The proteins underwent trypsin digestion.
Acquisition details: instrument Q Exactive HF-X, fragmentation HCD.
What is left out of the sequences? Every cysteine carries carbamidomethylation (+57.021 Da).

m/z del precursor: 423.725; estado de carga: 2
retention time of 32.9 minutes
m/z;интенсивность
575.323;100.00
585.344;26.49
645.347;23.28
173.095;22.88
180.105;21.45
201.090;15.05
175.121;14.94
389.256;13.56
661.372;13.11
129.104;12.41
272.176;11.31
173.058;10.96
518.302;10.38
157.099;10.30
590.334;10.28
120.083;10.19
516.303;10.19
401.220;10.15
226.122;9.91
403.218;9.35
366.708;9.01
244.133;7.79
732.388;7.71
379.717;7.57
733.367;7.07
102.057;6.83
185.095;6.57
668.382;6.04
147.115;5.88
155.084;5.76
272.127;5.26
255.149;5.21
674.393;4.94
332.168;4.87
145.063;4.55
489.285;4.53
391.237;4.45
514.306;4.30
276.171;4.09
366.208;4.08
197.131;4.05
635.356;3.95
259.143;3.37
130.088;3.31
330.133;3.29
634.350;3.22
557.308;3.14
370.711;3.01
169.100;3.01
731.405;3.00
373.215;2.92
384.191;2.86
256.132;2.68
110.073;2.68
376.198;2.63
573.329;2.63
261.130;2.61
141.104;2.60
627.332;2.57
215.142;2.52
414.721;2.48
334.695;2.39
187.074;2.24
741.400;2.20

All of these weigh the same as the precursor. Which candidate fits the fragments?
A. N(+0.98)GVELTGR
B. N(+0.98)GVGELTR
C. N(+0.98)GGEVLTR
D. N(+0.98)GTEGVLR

Choice B, N(+0.98)GVGELTR.

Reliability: 0.98
Ion assignments:
  175.121 y1
  276.171 y2
  389.256 y3
  518.302 y4
  575.323 y5
  674.393 y6
  366.208 y7²⁺
  173.058 b2
  272.127 b3
  259.143 y2-NH3
  557.308 y5-H2O
  145.063 a2
  244.133 a3
  414.721 precursor-H2O²⁺
  102.057 imm E